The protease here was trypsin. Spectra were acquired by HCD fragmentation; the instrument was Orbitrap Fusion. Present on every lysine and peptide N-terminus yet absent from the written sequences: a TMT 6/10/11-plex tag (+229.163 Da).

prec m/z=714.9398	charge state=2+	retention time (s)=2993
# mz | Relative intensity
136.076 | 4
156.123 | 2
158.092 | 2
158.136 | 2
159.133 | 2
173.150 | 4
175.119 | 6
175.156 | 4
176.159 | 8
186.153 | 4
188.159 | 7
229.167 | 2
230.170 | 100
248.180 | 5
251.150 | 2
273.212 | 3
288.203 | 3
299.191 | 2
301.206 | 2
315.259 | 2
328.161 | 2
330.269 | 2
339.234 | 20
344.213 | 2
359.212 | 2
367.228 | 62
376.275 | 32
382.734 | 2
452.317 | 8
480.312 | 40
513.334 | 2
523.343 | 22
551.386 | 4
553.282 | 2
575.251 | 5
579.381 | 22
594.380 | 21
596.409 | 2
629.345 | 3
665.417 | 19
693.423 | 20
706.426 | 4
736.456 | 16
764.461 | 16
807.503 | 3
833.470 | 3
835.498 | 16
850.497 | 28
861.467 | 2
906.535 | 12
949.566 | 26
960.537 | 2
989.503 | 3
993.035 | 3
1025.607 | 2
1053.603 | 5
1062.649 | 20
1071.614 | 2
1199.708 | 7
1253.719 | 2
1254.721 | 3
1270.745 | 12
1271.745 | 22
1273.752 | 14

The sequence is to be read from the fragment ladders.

For precursor m/z 714.9398 and charge 2+: neutral mass 1427.865 Da.

y series (read from the C-terminus; start 19.018, water plus a proton):
y1 376.275: +357.257 = K(+229.16)
y2 523.343: +147.068 = F
y3 594.380: +71.037 = A
y4 665.417: +71.037 = A
y5 736.456: +71.039 = A
y6 850.497: +114.041 = N
y7 949.566: +99.069 = V
y8 1062.649: +113.083 = L/I
From the last y ion to the whole peptide (MH+): 366.22 = H with the terminal +229.16

Reading the b ions from the N-terminus, with a proton (1.007) as the start:
b1 367.228: +366.221 = H with the terminal +229.16
b2 480.312: +113.084 = L/I
b3 579.381: +99.069 = V
b4 693.423: +114.042 = N
b5 764.461: +71.038 = A
b6 835.498: +71.037 = A
b7 906.535: +71.037 = A
b8 1053.603: +147.068 = F
From the final b ion to the full peptide (MH+, water subtracted): 357.26 = K(+229.16)

Sequence matched: HLVNAAAFK (theoretical mass 1427.865 Da). The mass differences alone cannot distinguish L from I.

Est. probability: 0.99
Marked peaks: 230.170 (intact tag), 328.161 (int(NAAA)), 339.234 (a1), 367.228 (b1), 376.275 (y1), 382.734 (b5(2+)), 452.317 (a2), 480.312 (b2), 523.343 (y2), 551.386 (a3), 579.381 (b3), 594.380 (y3), 665.417 (y4), 693.423 (b4), 706.426 (parent-NH3(2+)), 736.456 (y5), 764.461 (b5), 807.503 (a6), 833.470 (y6-NH3), 835.498 (b6), 850.497 (y6), 906.535 (b7), 949.566 (y7), 1025.607 (a8), 1053.603 (b8), 1062.649 (y8)